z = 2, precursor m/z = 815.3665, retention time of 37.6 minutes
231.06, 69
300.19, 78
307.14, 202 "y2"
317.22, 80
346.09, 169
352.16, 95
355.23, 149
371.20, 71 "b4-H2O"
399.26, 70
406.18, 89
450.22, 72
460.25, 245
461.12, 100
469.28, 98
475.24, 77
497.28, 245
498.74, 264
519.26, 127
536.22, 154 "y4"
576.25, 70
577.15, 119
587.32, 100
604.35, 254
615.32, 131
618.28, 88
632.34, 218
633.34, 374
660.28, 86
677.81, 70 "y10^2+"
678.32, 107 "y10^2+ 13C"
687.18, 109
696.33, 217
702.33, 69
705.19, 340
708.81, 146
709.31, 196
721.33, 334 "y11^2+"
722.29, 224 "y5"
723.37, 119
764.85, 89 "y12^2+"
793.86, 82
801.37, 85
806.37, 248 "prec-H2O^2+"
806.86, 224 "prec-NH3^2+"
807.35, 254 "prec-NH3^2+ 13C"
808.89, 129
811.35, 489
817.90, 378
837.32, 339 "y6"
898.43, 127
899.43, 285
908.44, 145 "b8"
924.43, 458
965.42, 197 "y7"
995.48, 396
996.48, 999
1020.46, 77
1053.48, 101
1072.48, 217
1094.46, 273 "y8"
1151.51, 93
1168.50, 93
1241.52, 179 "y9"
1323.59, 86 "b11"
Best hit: TSSLFEKDWNDC(cam)K
Certainty: 99%
Modifications: carbamidomethylation on C12
Formula: C70H104N18O25S
Theoretical neutral mass: 1628.7141 Da
Explained intensity: 27%
Backbone bonds with an ion: 10 of 12
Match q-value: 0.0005
Neutral mass: 1628.718 Da
Residues the ladder does not order: N10-D11, C12-K13

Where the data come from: The sample was sourced from Adineta vaga. Conditions of this sample: material: whole animal soluble protein extract. Protease: trypsin. Acquisition instrument: timsTOF Pro.